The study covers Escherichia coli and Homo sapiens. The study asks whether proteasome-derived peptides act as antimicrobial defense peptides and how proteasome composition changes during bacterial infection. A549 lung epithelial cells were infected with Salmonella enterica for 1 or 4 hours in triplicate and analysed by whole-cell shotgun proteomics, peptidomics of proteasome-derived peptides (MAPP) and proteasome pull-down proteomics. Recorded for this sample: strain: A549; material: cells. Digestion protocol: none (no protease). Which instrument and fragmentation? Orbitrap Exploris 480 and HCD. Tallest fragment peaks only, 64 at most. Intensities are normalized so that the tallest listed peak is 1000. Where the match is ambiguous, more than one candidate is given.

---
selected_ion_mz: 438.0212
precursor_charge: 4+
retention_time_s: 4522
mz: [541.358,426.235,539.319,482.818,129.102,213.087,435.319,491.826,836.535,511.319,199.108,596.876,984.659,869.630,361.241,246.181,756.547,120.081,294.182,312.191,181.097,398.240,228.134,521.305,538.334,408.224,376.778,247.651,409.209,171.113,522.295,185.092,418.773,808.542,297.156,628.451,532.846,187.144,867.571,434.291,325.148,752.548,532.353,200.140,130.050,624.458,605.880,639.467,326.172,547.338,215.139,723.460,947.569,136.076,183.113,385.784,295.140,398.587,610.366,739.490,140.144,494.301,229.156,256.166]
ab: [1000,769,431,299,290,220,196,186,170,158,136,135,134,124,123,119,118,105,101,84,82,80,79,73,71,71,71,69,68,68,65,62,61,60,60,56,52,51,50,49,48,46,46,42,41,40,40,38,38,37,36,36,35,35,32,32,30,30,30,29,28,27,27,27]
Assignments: a_2 171.11, b_2-H2O 181.10, PD-CO internal 185.09, TI-CO internal 187.14, b_2 199.11, IN-CO internal 200.14, PD internal 213.09, TI internal 215.14, IN internal 228.13, y_2-NH3 229.16, y_2 246.18, b_3-H2O 294.18, b_3 312.19, PDI internal 326.17, y_9+++ 361.24, a_4 398.24, b_4-H2O 408.22, b_4-NH3 409.21, b_4 426.24, y_7++ 435.32, b_5-H2O 521.31, b_5-NH3 522.30, y_9-H2O++ 532.35, y_9-NH3++ 532.85, b_5 539.32, y_9++ 541.36, y_10-H2O++ 596.88, y_10++ 605.88, PDIKR internal 610.37, y_5 628.45, y_6 756.55, y_7 869.63, y_8 984.66
Likeliest peptide: PTINIEPDIKRLLKV 0.99
Matched intensity: 67%
Species: Homo sapiens